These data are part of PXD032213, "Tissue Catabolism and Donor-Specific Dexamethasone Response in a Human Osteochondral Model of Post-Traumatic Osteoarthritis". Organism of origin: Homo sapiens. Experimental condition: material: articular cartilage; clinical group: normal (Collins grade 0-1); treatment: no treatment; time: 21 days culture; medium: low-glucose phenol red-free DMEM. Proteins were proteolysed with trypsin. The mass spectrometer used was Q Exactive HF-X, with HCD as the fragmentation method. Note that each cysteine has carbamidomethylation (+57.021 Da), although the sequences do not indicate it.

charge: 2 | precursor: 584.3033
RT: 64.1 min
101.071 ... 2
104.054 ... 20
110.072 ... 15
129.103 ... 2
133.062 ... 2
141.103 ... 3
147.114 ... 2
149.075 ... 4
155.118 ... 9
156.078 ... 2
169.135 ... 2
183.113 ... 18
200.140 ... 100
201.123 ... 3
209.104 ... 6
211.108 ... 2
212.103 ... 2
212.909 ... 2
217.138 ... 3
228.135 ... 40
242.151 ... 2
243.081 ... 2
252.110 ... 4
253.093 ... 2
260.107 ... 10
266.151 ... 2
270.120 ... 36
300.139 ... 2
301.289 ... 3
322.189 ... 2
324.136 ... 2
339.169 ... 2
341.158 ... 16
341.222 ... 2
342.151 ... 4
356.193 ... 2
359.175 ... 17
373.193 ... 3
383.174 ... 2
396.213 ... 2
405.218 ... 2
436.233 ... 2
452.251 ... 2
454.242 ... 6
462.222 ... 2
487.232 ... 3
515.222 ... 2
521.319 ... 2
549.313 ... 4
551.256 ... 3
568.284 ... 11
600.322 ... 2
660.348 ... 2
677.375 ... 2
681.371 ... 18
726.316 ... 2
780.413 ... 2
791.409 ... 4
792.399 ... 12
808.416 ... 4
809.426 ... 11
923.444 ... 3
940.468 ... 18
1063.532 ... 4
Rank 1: NLMQLNLAHN
Match probability: 99%
Elemental formula: C49H82N16O15S
Monoisotopic mass: 1166.5866 Da
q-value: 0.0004
From protein: Prolargin (PRELP, P51888)
Position in protein: 222-231
Species: Homo sapiens
Neutral mass: 1166.592 Da
Assignments:
101.071 ... 2 "immonium Q"
104.054 ... 20 "immonium M"
110.072 ... 15 "immonium H"
129.103 ... 2 "?"
133.062 ... 2 "y1"
141.103 ... 3 "?"
147.114 ... 2 "?"
149.075 ... 4 "?"
155.118 ... 9 "?"
156.078 ... 2 "?"
169.135 ... 2 "?"
183.113 ... 18 "?"
200.140 ... 100 "a2"
201.123 ... 3 "?"
209.104 ... 6 "internal-AH"
211.108 ... 2 "b2-NH3"
212.103 ... 2 "?"
212.909 ... 2 "?"
217.138 ... 3 "?"
228.135 ... 40 "b2"
242.151 ... 2 "internal-QL"
243.081 ... 2 "?"
252.110 ... 4 "y2-H2O"
253.093 ... 2 "y2-NH3"
260.107 ... 10 "internal-MQ"
266.151 ... 2 "?"
270.120 ... 36 "y2"
300.139 ... 2 "?"
301.289 ... 3 "?"
322.189 ... 2 "internal-LAH"
324.136 ... 2 "?"
339.169 ... 2 "?"
341.158 ... 16 "y3"
341.222 ... 2 "internal-LNL"
342.151 ... 4 "b3-NH3"
356.193 ... 2 "internal-QLN"
359.175 ... 17 "b3"
373.193 ... 3 "internal-LMQ"
383.174 ... 2 "?"
396.213 ... 2 "?"
405.218 ... 2 "y7++"
436.233 ... 2 "y4-H2O"
452.251 ... 2 "?"
454.242 ... 6 "y4"
462.222 ... 2 "y8-NH3++"
487.232 ... 3 "b4"
515.222 ... 2 "?"
521.319 ... 2 "?"
549.313 ... 4 "?"
551.256 ... 3 "y5-NH3"
568.284 ... 11 "y5"
600.322 ... 2 "b5"
660.348 ... 2 "?"
677.375 ... 2 "?"
681.371 ... 18 "y6"
726.316 ... 2 "?"
780.413 ... 2 "?"
791.409 ... 4 "?"
792.399 ... 12 "y7-NH3"
808.416 ... 4 "?"
809.426 ... 11 "y7"
923.444 ... 3 "y8-NH3"
940.468 ... 18 "y8"
1063.532 ... 4 "?"